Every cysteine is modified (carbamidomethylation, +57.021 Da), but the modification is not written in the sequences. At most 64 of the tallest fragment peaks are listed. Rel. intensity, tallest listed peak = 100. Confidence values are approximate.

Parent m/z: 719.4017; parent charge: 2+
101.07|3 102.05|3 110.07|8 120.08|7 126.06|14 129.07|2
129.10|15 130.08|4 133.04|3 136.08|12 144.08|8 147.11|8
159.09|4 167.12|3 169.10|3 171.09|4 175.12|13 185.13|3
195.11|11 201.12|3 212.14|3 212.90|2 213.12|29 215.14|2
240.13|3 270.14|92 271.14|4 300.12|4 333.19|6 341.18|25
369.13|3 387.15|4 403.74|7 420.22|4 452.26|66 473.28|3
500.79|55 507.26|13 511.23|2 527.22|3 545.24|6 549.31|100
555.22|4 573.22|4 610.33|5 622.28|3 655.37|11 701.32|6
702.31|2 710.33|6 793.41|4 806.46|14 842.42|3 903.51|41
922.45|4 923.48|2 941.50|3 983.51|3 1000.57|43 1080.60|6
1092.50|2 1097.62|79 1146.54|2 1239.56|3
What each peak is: internal AG-CO 101.07 | immonium H 110.07 | internal AG 129.07 | internal AP 169.10 | y1 175.12 | a2 185.13 | b2-H2O 195.11 | b2 213.12 | b3 270.14 | b4 341.18 | y7²⁺ 403.74 | y8²⁺ 452.26 | y4 473.28 | y9²⁺ 500.79 | y10²⁺ 549.31 | y7 806.46 | y8 903.51 | y9 1000.57 | y10-NH3 1080.60 | y10 1097.62
Candidates, best first:
#1 [Formyl]-LAGAPPPPVHAINR	very likely
Matched intensity: 74%
Cleavages seen: 8 of 13
Protein match: Solute carrier family 23 member 1 (Slc23a1, Q9Z2J0)
Measured neutral mass: 1436.789 Da
Order taken from the database: L1-A2, P8-H10, A11-N13

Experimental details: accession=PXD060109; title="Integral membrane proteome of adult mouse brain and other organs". Material from Mus musculus was analysed. Sample details: genotype: wild type; material: kidney; extract: integral membrane fraction (carbonate-extracted); time: adult. Cleaved with trypsin.